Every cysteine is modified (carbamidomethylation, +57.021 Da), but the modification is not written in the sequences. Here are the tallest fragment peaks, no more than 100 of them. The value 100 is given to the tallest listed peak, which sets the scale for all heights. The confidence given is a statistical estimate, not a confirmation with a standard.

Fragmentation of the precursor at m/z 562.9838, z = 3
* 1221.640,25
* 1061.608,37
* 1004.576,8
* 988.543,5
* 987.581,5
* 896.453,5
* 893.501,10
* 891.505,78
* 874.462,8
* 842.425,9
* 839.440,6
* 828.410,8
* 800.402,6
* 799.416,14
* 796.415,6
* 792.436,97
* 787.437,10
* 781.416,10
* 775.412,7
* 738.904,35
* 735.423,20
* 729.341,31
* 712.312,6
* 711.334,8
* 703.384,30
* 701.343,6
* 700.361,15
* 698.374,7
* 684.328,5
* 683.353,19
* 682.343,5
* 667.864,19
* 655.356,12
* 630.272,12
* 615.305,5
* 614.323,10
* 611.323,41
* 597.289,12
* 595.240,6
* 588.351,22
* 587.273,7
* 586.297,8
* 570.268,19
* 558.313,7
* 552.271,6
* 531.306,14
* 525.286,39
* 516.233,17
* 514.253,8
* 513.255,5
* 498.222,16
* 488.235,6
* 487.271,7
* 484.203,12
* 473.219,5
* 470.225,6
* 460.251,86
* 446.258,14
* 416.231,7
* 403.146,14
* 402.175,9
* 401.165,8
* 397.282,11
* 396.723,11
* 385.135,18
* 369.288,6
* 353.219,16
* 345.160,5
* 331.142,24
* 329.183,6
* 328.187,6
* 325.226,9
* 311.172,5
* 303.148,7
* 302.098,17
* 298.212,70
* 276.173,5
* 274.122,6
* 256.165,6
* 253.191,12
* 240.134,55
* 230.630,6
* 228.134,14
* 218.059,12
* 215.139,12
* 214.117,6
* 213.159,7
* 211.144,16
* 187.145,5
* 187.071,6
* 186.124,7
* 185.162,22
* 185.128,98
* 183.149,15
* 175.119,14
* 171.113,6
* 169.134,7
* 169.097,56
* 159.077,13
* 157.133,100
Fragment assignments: y1 +R 175.119 | y4 +PTS 460.251 | y4++ 230.630 | y5 +K 588.351 | y6 +F 735.423 | y7 +G 792.436 | y7++ 396.723 | y8 +V 891.505 | y8++ 446.258 | y9 +I 1004.576 | y10 +G 1061.608 | y10++ 531.306 | y11 +C 1221.640 | y11++ 611.323 | y12++ +L 667.864 | y13++ +A 703.384 | y14++ +A 738.904 | y15++ +P 787.437 | y15+++ 525.286 | b2 +IP 211.144 | b4 +AA 353.219 | b7 +LCG 683.353 | y7-NH3 775.412 | a2 183.149 | a4 325.226 | a7 655.356 | int. PAA 240.134 | int. AAL 256.165 | int. LCG 331.142 | int. ALC 345.160 | int. PAALCG 570.268
Rank 1: IPAALCGIVGFKPTSR, 0.99
PTMs: only the fixed ones; Calculated monoisotopic mass: 1685.9287 Da; Precursor error: +0.5 ppm; Measured neutral mass: 1685.930 Da; Order taken from the database: P13-S15

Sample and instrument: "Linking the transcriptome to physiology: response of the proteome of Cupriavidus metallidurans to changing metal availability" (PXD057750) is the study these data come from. The sample originates from Cupriavidus metallidurans CH34. Experimental condition: medium: Tris-buffered mineral salt medium with sodium gluconate. The protease here was trypsin. Fragmentation: HCD; instrument: Orbitrap Exploris 480.